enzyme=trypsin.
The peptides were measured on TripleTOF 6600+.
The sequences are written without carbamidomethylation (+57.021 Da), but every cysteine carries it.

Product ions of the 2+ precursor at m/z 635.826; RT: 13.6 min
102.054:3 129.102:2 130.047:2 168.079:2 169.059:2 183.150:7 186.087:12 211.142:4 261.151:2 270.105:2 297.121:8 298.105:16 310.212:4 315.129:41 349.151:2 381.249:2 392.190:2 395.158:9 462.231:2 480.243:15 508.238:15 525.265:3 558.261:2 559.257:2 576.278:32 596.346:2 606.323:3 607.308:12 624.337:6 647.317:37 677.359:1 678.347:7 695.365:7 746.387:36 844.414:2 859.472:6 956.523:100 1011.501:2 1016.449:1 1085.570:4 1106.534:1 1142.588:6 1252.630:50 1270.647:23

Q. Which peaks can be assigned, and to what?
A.
- 956.523: y(9)
- 315.129: b(3)
- 647.317: y(6)
- 746.387: y(7)
- 576.278: y(5)
- 1270.647: prec
- 298.105: b(3)-NH3
- 508.238: b(5)-NH3
- 607.308: b(6)-NH3
- 186.087: b(2)
- 395.158: b(4)-NH3
- 297.121: b(3)-H2O
- 678.347: b(7)-NH3
- 695.365: b(7)
- 183.150: internal PI-CO
- 859.472: y(8)
- 1142.588: y(11)
- 624.337: b(6)
- 310.212: internal PIV
- 1085.570: y(10)
- 211.142: internal PI
- 102.054: E immonium
- 606.323: b(6)-H2O
- 525.265: b(5)
- 261.151: y(2)
- 559.257: y(5)-NH3
- 392.190: y(3)
- 381.249: internal PIVA
- 169.059: b(2)-NH3
- 168.079: b(2)-H2O
- 129.102: y(1)-H2O
- 558.261: y(5)-H2O
- 677.359: b(7)-H2O
- 1106.534: b(11)-H2O

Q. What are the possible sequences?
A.
1. QGEPIVAPSMNK (prob. 99%)